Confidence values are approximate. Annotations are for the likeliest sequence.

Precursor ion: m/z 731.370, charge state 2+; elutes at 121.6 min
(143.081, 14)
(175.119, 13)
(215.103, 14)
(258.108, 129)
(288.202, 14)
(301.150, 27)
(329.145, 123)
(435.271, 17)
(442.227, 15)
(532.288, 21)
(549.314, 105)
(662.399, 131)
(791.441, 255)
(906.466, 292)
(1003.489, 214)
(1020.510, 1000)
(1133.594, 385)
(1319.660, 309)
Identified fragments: 175.119 is y(1) +R; 288.202 is y(2) +L; 435.271 is y(3) +F; 549.314 is y(4) +N; 662.399 is y(5) +I; 791.441 is y(6) +E; 906.466 is y(7) +D; 1020.510 is y(8) +N; 1133.594 is y(9) +L; 1319.660 is y(11) +DA; 143.081 is b(1) +[+43.0058]-V; 258.108 is b(2) +D; 329.145 is b(3) +A; 442.227 is b(4) +L; 532.288 is y(4)-NH3; 1003.489 is y(8)-NH3; 301.150 is a(3)
Candidates, best first:
#1 [+43.0058]-VDALNDEINFLR, 0.85
Chemical formula: C63H100N18O22
Monoisotopic mass: 1460.7260 Da
Intensity explained: 100%
Backbone bonds with an ion: 11 of 11
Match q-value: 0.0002
Protein match: Keratin, type II cytoskeletal 7 (KRT7, P08729)
Measured neutral mass: 1460.725 Da
Stretches of unproven order: none

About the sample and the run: The sample was sourced from Homo sapiens. Proteins were digested with trypsin. Run on Q Exactive.